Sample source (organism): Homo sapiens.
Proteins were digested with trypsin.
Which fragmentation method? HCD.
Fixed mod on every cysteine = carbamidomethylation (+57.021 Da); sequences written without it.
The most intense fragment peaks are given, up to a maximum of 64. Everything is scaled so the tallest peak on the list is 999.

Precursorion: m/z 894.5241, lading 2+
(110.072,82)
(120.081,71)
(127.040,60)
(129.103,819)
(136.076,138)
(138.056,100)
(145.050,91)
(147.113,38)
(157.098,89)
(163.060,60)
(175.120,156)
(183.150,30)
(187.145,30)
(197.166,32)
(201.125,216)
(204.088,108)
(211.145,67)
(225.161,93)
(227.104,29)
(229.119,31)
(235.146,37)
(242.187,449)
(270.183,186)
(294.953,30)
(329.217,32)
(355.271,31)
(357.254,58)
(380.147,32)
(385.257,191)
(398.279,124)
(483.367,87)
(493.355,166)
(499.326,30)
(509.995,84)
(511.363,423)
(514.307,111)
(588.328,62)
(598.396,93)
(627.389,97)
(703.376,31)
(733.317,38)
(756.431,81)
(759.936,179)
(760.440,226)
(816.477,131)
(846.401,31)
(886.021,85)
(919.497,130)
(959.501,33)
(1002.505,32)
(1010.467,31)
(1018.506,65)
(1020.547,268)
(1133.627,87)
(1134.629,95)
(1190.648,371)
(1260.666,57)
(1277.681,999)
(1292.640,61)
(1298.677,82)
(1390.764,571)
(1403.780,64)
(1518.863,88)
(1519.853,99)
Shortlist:
* GVLKISGLTYEIEPIR: near certain
Elemental formula: C82H138N20O24; Calculated monoisotopic mass: 1787.0193 Da; Precursor error: +8.0 ppm; Cleavages seen: 13 of 15; Protein: Disintegrin and metalloproteinase domain-containing protein 21 (ADAM21, Q9UKJ8); Residues: 134-149; Taxon: Homo sapiens; Residues whose order the peaks leave open: G1-V2, P14-I15
Marked peaks: 175.120: y1, 385.257: y3, 514.307: y4, 627.389: y5, 756.431: y6, 919.497: y7, 1020.547: y8, 1133.627: y9, 1190.648: y10, 1277.681: y11, 1390.764: y12, 1518.863: y13, 759.936: y13^2, 816.477: y14^2, 157.098: b2, 270.183: b3, 398.279: b4, 511.363: b5, 598.396: b6, 1403.780: b13, 1260.666: y11-NH3, 493.355: b5-H2O, 129.103: a2, 242.187: a3, 483.367: a5, 183.150: internal PI-CO, 201.125: internal IS, 211.145: internal PI, 227.104: internal EP, 355.271: internal LKI, 136.076: immonium Y, 760.440: y13^2+i, 1134.629: y9+i, 1519.853: y13+i